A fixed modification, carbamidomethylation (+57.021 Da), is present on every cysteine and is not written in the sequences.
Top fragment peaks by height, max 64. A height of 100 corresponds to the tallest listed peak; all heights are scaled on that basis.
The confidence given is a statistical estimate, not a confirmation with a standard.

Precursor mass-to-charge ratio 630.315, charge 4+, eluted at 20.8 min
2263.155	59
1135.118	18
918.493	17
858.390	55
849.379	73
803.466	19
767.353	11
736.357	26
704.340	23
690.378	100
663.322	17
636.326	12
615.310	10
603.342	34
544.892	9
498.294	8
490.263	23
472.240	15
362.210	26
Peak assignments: {"490.263": "y4", "603.342": "y5", "690.378": "y6", "803.466": "y7", "918.493": "y8", "736.357": "b13++", "858.390": "b15++", "663.322": "b12-NH3++", "849.379": "b15-H2O++"}
Suggested sequence: QKLDVNKETGDNEEDISIQSQK - 0.90
Molecular formula: C103H172N30O43
Theoretical neutral mass: 2517.2195 Da
Measured neutral mass: 2517.231 Da

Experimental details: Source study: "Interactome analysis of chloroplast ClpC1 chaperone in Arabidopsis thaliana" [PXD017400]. Derived from Arabidopsis thaliana. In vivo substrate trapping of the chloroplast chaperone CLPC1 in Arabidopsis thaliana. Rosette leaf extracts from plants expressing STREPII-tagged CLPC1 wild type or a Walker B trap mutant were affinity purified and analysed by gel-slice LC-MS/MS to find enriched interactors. Recorded for this sample: material: rosette leaf, StrepTactin affinity eluate. Protease for the digest: trypsin. Which instrument? Q Exactive.